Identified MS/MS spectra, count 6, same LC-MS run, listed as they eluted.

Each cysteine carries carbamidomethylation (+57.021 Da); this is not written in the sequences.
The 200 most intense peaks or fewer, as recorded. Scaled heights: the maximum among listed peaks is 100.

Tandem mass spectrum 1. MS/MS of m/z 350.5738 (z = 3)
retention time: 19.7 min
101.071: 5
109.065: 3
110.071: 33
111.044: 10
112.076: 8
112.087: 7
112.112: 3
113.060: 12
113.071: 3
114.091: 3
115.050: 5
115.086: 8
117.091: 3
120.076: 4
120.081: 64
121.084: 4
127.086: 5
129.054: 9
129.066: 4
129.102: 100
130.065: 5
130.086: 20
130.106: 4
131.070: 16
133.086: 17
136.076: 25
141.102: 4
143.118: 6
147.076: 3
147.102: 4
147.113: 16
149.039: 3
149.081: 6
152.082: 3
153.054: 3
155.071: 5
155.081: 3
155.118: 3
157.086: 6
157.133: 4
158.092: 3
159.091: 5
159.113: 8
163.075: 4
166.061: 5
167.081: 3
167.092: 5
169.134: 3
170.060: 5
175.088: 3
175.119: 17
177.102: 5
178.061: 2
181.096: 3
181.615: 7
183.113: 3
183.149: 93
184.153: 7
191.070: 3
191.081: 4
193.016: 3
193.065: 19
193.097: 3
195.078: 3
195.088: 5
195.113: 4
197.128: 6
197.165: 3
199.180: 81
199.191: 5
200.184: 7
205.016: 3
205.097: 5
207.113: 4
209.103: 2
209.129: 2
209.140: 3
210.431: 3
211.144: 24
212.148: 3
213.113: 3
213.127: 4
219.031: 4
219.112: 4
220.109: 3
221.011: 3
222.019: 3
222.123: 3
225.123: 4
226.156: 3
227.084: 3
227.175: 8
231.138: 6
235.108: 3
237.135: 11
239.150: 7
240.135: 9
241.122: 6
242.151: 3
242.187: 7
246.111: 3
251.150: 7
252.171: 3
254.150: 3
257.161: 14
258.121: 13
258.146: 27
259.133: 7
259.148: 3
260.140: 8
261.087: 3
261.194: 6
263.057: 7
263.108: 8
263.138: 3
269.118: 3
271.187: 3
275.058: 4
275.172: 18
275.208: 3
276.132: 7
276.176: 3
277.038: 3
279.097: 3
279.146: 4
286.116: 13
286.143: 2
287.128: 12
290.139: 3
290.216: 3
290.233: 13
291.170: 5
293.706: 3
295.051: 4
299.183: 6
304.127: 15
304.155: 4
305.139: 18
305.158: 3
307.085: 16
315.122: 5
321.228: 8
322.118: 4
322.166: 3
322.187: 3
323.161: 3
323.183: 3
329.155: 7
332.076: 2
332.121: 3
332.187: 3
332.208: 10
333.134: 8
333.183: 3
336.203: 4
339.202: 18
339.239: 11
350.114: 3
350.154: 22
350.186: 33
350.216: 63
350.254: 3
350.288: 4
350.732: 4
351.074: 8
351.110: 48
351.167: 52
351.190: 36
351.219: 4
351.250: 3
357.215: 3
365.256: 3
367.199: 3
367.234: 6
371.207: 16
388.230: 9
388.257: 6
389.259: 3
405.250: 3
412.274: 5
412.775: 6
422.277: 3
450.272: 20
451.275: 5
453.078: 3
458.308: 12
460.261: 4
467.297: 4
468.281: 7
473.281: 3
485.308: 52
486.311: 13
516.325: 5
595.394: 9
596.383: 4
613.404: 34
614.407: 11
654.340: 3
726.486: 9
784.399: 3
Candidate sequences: {"LIPIKPIQK": "99%"}
Chemical formula: C51H92N12O11; Neutral mass: 1048.700 Da
Matched peaks:
101.071 imm(Q)
129.102 y1-H2O
130.086 y1-NH3
130.106 y1-H2O isotope
147.113 y1
199.180 a2
200.184 a2 isotope
227.175 b2
257.161 y2-H2O
258.146 y2-NH3
259.148 y2-NH3 isotope
275.172 y2
276.176 y2 isotope
339.202 internal PIQ
339.239 internal PIK
388.257 y3
389.259 y3 isotope
412.274 y7++
467.297 y4-H2O
468.281 y4-NH3
485.308 y4
486.311 y4 isotope
596.383 y5-NH3
613.404 y5
614.407 y5 isotope
726.486 y6

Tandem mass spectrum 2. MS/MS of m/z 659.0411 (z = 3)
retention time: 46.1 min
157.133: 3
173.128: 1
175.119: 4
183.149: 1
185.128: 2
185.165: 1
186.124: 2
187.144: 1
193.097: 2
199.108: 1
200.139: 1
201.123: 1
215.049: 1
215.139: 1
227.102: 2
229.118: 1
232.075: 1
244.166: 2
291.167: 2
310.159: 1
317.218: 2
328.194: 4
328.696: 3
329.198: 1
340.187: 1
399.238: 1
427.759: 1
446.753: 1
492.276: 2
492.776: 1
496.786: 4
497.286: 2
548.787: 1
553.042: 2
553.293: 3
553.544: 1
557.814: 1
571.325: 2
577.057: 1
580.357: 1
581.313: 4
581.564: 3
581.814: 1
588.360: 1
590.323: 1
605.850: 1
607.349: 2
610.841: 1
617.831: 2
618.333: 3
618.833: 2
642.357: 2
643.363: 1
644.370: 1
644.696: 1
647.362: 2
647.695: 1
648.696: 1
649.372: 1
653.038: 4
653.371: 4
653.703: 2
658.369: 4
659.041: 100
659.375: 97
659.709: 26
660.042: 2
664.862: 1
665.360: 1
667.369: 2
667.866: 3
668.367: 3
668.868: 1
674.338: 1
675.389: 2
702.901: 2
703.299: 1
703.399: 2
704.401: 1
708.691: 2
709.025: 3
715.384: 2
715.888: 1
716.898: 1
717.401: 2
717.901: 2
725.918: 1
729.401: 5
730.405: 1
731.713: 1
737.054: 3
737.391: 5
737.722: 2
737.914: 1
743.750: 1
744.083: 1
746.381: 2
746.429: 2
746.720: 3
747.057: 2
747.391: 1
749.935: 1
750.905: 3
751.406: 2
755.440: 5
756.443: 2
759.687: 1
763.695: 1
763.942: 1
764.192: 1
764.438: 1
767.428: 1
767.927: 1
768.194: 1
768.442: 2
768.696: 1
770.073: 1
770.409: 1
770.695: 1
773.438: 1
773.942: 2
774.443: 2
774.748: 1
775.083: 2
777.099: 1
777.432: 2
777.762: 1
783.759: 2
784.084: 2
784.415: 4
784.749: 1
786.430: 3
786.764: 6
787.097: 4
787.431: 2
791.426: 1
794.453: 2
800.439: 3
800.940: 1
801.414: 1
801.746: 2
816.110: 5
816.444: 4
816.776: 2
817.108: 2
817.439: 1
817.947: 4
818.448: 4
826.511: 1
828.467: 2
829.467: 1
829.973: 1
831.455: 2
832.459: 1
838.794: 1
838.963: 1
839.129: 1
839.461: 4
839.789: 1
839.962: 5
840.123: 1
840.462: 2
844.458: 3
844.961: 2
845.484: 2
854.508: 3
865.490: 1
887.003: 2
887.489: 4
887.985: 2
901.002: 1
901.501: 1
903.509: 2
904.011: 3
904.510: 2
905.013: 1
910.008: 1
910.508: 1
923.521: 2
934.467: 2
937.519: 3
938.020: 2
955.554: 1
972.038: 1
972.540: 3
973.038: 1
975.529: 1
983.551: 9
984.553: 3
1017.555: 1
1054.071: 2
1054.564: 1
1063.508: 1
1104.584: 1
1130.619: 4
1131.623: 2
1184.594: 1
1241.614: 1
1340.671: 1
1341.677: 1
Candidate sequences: {"ALRTEAIVEFVASGSRLR": "99%"}
Chemical formula: C86H147N27O26; Neutral mass: 1974.101 Da
Matched peaks:
157.133 a2
175.119 y1
185.128 b2
427.759 b8++
492.276 b9++
492.776 b9++ isotope
496.786 y9++
497.286 y9++ isotope
571.325 b5
588.360 y5
610.841 y11++
642.357 b6
643.363 b6 isotope
653.038 p-H2O+++
653.371 p-H2O+++ isotope
653.703 p-H2O+++ 2nd isotope
659.041 p+++
659.375 p+++ isotope
659.709 p+++ 2nd isotope
660.042 p+++ 3rd isotope
675.389 y6
702.901 y13++
703.399 y13++ isotope
729.401 y7-NH3
730.405 y7-NH3 isotope
746.429 y7
755.440 b7
756.443 b7 isotope
767.428 y14++
767.927 y14++ isotope
817.947 y15++
818.448 y15++ isotope
826.511 a8
828.467 y8-NH3
829.467 y8-NH3 isotope
844.458 b16++
844.961 b16++ isotope
854.508 b8
887.489 y16-NH3++
887.985 y16-NH3++ isotope
901.002 b17++
901.501 b17++ isotope
955.554 a9
975.529 y9-NH3
983.551 b9
984.553 b9 isotope
1104.584 y10-NH3
1130.619 b10
1131.623 b10 isotope

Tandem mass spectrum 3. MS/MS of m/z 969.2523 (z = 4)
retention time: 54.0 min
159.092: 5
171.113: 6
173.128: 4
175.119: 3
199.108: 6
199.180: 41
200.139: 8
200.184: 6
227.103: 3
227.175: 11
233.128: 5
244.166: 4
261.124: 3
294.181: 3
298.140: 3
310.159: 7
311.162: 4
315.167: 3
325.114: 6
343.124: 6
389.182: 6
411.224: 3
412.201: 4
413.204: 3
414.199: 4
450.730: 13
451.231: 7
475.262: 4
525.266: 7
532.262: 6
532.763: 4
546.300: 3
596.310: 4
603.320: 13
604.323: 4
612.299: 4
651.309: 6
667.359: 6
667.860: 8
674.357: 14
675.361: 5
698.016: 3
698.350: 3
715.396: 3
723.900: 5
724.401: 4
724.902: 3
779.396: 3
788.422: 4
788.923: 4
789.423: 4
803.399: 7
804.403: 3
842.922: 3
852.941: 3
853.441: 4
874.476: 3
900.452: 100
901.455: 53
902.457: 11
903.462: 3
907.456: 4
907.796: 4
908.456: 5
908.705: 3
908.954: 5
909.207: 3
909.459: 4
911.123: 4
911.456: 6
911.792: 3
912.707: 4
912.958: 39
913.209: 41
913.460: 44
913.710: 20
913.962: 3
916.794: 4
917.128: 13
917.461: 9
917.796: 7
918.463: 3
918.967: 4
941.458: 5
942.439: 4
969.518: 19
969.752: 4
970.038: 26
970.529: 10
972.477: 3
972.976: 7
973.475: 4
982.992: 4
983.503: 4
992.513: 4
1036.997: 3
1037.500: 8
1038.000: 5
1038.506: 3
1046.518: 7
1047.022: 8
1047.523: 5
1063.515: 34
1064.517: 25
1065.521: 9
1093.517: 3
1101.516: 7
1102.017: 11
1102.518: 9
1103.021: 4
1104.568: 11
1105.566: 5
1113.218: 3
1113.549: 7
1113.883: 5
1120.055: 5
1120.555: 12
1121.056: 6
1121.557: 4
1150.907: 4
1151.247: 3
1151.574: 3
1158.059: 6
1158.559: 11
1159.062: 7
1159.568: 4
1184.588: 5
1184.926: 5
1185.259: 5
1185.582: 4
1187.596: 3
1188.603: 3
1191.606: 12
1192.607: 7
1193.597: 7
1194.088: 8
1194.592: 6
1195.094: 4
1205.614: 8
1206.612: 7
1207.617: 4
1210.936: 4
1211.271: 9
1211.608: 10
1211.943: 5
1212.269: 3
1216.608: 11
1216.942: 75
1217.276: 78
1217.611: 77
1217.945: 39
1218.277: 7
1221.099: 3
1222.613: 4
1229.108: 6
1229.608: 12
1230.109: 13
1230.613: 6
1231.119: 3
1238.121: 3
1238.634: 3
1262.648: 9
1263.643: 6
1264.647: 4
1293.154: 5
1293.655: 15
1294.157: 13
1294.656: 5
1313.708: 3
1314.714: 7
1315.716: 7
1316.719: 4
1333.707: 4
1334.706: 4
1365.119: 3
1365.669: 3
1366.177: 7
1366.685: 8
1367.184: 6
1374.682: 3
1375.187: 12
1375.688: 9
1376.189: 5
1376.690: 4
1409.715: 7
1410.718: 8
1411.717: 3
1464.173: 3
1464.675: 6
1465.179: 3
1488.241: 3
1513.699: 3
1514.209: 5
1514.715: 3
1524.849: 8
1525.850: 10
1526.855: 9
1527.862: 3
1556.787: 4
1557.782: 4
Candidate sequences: {"LIPTITARFSTETKLEEMQQFFAKYPEAGAGTAAR": "99%"}
Chemical formula: C174H273N45O53S; Neutral mass: 3872.980 Da
Matched peaks:
175.119 y1
199.180 a2
200.184 a2 isotope
227.175 b2
298.140 internal PEA
450.730 y10++
451.231 y10++ isotope
475.262 y5
532.262 y11++
532.763 y11++ isotope
546.300 y6
596.310 y12++
603.320 y7
604.323 y7 isotope
674.357 y8
675.361 y8 isotope
803.399 y9
804.403 y9 isotope
842.922 y16++
900.452 y10
901.455 y10 isotope
902.457 y10 2nd isotope
903.462 y10 3rd isotope
912.707 y33++++
972.477 y18++
972.976 y18++ isotope
973.475 y18++ 2nd isotope
1036.997 y19++
1037.500 y19++ isotope
1038.000 y19++ 2nd isotope
1038.506 y19++ 3rd isotope
1063.515 y11
1064.517 y11 isotope
1065.521 y11 2nd isotope
1101.516 y20++
1102.017 y20++ isotope
1102.518 y20++ 2nd isotope
1103.021 y20++ 3rd isotope
1158.059 y21++
1158.559 y21++ isotope
1159.062 y21++ 2nd isotope
1159.568 y21++ 3rd isotope
1191.606 y12
1192.607 y12 isotope
1216.608 y33+++
1262.648 y13
1263.643 y13 isotope
1264.647 y13 2nd isotope
1313.708 b12-NH3
1409.715 y14
1410.718 y14 isotope
1411.717 y14 2nd isotope
1556.787 y15
1557.782 y15 isotope

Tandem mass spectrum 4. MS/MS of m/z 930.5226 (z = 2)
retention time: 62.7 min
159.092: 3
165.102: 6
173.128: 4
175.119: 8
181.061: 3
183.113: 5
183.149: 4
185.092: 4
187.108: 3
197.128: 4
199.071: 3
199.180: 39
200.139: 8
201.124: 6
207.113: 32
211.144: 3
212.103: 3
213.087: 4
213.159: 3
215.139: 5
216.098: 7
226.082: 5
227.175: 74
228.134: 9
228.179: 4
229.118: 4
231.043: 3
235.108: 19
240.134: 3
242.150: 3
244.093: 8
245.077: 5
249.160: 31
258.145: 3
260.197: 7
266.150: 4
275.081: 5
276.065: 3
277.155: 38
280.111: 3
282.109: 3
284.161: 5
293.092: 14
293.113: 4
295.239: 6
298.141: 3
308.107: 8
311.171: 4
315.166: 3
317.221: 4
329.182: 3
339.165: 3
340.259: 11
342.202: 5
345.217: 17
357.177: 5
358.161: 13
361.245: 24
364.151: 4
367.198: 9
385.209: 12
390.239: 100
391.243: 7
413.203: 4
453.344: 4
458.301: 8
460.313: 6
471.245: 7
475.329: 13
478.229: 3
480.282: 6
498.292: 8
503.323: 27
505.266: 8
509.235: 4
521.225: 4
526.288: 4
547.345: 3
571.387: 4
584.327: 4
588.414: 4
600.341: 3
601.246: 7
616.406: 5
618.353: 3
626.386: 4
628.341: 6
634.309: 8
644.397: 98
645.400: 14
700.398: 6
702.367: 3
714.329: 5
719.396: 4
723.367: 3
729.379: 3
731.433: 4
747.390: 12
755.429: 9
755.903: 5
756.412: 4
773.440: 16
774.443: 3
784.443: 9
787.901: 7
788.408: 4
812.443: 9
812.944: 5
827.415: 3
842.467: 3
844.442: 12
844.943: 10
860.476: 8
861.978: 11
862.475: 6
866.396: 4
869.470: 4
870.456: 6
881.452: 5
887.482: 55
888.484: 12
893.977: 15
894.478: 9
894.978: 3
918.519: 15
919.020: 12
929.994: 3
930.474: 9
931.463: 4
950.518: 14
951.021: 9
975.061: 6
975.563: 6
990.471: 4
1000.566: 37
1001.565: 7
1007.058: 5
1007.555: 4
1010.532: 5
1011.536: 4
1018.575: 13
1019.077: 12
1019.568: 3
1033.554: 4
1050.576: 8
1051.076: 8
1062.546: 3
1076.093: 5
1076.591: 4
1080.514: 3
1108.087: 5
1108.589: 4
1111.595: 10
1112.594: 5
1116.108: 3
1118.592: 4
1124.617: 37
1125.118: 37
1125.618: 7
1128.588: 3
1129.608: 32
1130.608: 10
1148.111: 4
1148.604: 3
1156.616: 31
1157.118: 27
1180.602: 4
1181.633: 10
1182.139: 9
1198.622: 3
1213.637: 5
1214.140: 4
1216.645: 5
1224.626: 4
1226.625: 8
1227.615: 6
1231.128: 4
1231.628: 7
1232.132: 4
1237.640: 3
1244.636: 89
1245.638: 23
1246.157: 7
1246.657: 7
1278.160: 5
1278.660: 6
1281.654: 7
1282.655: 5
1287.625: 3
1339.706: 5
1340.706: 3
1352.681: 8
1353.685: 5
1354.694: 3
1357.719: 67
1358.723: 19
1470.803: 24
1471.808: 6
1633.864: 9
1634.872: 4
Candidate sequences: {"LLYLLDEINEPSVTLK": "99%"}
Chemical formula: C86H142N18O27; Neutral mass: 1859.031 Da
Matched peaks:
173.128 internal VT-CO
183.113 internal VT-H2O
185.092 internal PS
187.108 internal SV
197.128 internal TL-H2O
199.180 a2
200.139 internal IN-CO
201.124 internal VT
215.139 internal TL
216.098 internal NE-CO
226.082 internal NE-H2O
227.175 b2
228.134 internal IN
228.179 b2 isotope
229.118 internal LD
244.093 internal NE
245.077 internal DE
249.160 internal LY-CO
260.197 y2
266.150 internal PSV-H2O
277.155 internal LY
284.161 internal PSV
339.165 internal EIN-H2O
342.202 internal LLD
357.177 internal EIN
358.161 internal LDE
361.245 y3
385.209 internal PSVT
390.239 b3
391.243 b3 isotope
413.203 internal EPSV
460.313 y4
471.245 internal LLDE
475.329 a4
498.292 internal PSVTL
503.323 b4
505.266 internal YLLD
547.345 y5
588.414 a5
616.406 b5
626.386 y6-H2O
644.397 y6
645.400 y6 isotope
731.433 b6
755.429 y7-H2O
773.440 y7
774.443 y7 isotope
842.467 b7-H2O
860.476 b7
869.470 y8-H2O
870.456 y8-NH3
887.482 y8
888.484 y8 isotope
1000.566 y9
1001.565 y9 isotope
1111.595 y10-H2O
1112.594 y10-H2O isotope
1129.608 y10
1130.608 y10 isotope
1216.645 b10
1226.625 y11-H2O
1244.636 y11
1245.638 y11 isotope
1339.706 y12-H2O
1340.706 y12-H2O isotope
1357.719 y12
1358.723 y12 isotope
1470.803 y13
1471.808 y13 isotope
1633.864 y14
1634.872 y14 isotope

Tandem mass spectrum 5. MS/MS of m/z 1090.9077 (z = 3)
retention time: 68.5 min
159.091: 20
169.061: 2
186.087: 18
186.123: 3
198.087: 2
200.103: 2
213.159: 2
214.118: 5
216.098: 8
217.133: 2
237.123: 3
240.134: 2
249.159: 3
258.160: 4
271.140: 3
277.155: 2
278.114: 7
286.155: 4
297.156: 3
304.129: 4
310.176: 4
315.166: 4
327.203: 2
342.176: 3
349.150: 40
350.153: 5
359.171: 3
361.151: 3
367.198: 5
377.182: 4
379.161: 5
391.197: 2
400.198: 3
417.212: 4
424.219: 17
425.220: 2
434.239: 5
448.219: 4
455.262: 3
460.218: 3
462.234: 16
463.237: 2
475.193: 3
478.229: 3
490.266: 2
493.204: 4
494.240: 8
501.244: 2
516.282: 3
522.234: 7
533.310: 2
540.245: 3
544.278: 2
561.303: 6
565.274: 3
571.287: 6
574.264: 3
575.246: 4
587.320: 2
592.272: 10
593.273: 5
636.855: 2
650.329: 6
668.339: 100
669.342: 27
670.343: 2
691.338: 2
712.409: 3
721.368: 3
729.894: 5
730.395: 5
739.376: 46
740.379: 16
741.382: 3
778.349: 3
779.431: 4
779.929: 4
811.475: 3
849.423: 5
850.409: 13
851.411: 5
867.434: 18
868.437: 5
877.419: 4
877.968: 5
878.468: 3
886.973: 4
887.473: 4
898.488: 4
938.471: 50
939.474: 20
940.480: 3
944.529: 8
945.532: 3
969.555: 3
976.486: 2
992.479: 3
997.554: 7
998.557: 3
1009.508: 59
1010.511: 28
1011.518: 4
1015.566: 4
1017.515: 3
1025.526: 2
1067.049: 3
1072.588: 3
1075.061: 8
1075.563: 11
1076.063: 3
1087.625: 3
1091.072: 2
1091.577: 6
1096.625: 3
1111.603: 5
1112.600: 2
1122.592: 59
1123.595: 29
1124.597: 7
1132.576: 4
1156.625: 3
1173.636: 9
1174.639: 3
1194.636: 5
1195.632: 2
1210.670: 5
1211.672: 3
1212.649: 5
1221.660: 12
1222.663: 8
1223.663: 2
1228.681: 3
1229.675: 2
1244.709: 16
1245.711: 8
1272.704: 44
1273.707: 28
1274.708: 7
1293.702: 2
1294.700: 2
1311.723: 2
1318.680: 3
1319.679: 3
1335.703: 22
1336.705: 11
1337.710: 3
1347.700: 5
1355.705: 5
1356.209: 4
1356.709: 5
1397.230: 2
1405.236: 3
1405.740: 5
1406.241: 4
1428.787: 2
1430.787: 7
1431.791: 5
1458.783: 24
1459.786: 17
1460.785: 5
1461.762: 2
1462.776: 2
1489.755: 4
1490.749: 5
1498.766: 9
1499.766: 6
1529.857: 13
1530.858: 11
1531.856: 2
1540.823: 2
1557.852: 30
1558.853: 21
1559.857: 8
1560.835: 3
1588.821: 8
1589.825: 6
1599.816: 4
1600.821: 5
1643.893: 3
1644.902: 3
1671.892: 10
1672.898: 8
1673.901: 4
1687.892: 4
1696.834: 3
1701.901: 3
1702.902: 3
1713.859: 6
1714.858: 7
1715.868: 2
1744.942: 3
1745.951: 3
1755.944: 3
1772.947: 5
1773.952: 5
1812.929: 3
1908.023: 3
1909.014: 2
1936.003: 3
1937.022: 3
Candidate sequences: {"ANYIVGGLRAGTVWVNTYNVLAAQAPFGGYK": "99%"}
Chemical formula: C152H228N40O41; Neutral mass: 3269.701 Da
Matched peaks:
159.091 imm(W)
169.061 b2-NH3
186.087 b2
186.123 internal VN-CO
198.087 internal NT-H2O
200.103 internal AQ
213.159 internal IV
214.118 internal VN
216.098 internal NT
249.159 internal YI-CO
258.160 internal VW-CO
271.140 internal AAQ
277.155 internal YI
278.114 internal NY
286.155 internal VW
297.156 internal QAP
310.176 y2
315.166 internal VNT
327.203 internal NVL
342.176 internal AAQA
349.150 b3
350.153 b3 isotope
359.171 internal PFGG
361.151 internal NTY-H2O
367.198 y3
377.182 internal YNV
379.161 internal NTY
391.197 internal NYI
400.198 internal WVN
424.219 y4
425.220 y4 isotope
434.239 a4
462.234 b4
463.237 b4 isotope
478.229 internal VNTY
490.266 internal NYIV
493.204 internal NTYN
501.244 internal WVNT
522.234 internal PFGGY
533.310 a5
544.278 b5-NH3
561.303 b5
571.287 y5
587.320 b12++
636.855 b13++
668.339 y6
669.342 y6 isotope
670.343 y6 2nd isotope
729.894 b14++
730.395 b14++ isotope
739.376 y7
740.379 y7 isotope
741.382 y7 2nd isotope
779.431 b15++
779.929 b15++ isotope
850.409 y8-NH3
851.411 y8-NH3 isotope
867.434 y8
868.437 y8 isotope
877.968 b17-H2O++
878.468 b17-H2O++ isotope
886.973 b17++
887.473 b17++ isotope
938.471 y9
939.474 y9 isotope
940.480 y9 2nd isotope
944.529 b9
945.532 b9 isotope
992.479 y10-NH3
997.554 b10-H2O
998.557 b10-H2O isotope
1009.508 y10
1010.511 y10 isotope
1011.518 y10 2nd isotope
1015.566 b10
1025.526 b19++
1072.588 b11
1075.061 b20++
1075.563 b20++ isotope
1076.063 b20++ 2nd isotope
1122.592 y11
1123.595 y11 isotope
1124.597 y11 2nd isotope
1173.636 b12
1174.639 b12 isotope
1221.660 y12
1222.663 y12 isotope
1223.663 y12 2nd isotope
1244.709 a13
1245.711 a13 isotope
1272.704 b13
1273.707 b13 isotope
1274.708 b13 2nd isotope
1318.680 y13-NH3
1319.679 y13-NH3 isotope
1335.703 y13
1336.705 y13 isotope
1337.710 y13 2nd isotope
1355.705 y26++
1356.209 y26++ isotope
1356.709 y26++ 2nd isotope
1405.236 y27++
1405.740 y27++ isotope
1406.241 y27++ 2nd isotope
1430.787 a14
1431.791 a14 isotope
1458.783 b14
1459.786 b14 isotope
1460.785 b14 2nd isotope
1498.766 y14
1499.766 y14 isotope
1529.857 a15
1530.858 a15 isotope
1531.856 a15 2nd isotope
1540.823 b15-NH3
1557.852 b15
1558.853 b15 isotope
1559.857 b15 2nd isotope
1599.816 y15
1600.821 y15 isotope
1643.893 a16
1644.902 a16 isotope
1671.892 b16
1672.898 b16 isotope
1673.901 b16 2nd isotope
1696.834 y16-NH3
1713.859 y16
1714.858 y16 isotope
1715.868 y16 2nd isotope
1744.942 a17
1745.951 a17 isotope
1772.947 b17
1773.952 b17 isotope
1812.929 y17
1936.003 b18
1937.022 b18 isotope

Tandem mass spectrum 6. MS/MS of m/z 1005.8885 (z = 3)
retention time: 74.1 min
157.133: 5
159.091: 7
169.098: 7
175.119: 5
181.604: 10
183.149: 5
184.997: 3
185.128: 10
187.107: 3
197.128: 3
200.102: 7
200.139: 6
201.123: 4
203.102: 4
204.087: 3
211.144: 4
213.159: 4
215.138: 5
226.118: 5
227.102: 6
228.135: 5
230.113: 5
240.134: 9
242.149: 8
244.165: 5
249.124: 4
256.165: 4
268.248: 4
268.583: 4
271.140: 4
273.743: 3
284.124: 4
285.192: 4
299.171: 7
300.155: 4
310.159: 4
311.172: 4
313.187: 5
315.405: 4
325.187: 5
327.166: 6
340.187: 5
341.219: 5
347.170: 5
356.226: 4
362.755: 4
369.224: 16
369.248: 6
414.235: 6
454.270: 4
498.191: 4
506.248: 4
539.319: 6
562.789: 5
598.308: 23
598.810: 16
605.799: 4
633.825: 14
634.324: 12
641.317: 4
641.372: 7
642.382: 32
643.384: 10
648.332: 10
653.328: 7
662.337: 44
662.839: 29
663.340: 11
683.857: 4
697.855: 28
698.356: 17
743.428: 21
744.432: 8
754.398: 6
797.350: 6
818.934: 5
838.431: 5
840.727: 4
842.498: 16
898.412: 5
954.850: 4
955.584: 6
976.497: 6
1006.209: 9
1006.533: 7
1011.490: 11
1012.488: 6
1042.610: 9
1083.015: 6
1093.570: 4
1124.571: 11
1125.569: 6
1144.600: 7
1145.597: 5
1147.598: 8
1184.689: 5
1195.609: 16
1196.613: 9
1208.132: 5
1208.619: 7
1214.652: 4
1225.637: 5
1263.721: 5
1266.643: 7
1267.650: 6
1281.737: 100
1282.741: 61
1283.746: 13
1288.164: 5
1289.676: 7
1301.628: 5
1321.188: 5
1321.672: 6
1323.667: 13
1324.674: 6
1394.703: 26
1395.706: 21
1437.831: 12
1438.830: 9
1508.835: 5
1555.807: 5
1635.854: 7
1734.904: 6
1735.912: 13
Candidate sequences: {"DGYNHPLTLLAAGAIAGVPAASLVTPADVIK": "99%"}
Chemical formula: C137H223N35O41; Neutral mass: 3014.644 Da
Matched peaks:
157.133 internal LA-CO
169.098 internal PA
183.149 internal PL-CO
185.128 internal LA
197.128 internal VP
200.102 internal AAG
201.123 internal SL
211.144 internal PL
213.159 internal LV
215.138 internal LT
228.135 internal AGV
230.113 internal AAS
240.134 internal PAA
242.149 internal GAI
256.165 internal LAA
271.140 internal AAGA
284.124 internal PAD
313.187 internal LAAG
325.187 internal AGVP
327.166 internal PAAS
341.219 internal IAGV
369.248 internal LLAA
506.248 b9++
539.319 internal PAASLV
562.789 b10++
598.308 b11++
598.810 b11++ isotope
633.825 b12++
634.324 b12++ isotope
641.372 y13++
642.382 y6
643.384 y6 isotope
653.328 b13-H2O++
662.337 b13++
662.839 b13++ isotope
663.340 b13++ 2nd isotope
697.855 b14++
698.356 b14++ isotope
743.428 y7
744.432 y7 isotope
754.398 b15++
797.350 b7
842.498 y8
898.412 b8
955.584 y9
1011.490 b9
1012.488 b9 isotope
1042.610 y10
1124.571 b10
1125.569 b10 isotope
1184.689 y12
1195.609 b11
1196.613 b11 isotope
1263.721 y13-H2O
1266.643 b12
1267.650 b12 isotope
1281.737 y13
1282.741 y13 isotope
1283.746 y13 2nd isotope
1323.667 b13
1324.674 b13 isotope
1394.703 b14
1395.706 b14 isotope
1437.831 y15
1438.830 y15 isotope
1635.854 b17
1734.904 b18

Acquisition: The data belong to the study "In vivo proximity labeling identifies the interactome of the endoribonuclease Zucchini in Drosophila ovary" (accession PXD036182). Sampled organism(s): Drosophila melanogaster. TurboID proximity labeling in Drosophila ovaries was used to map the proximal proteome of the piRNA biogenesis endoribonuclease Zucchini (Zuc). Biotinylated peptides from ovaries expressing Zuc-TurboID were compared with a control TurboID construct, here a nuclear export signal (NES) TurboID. The sample: material: ovary; genotype: transgenic Zucchini-TurboID; treatment: bait: Zucchini-TurboID; extract: streptavidin-enriched biotinylated peptides. The protease here was trypsin. Spectra were recorded on Orbitrap Eclipse using HCD fragmentation.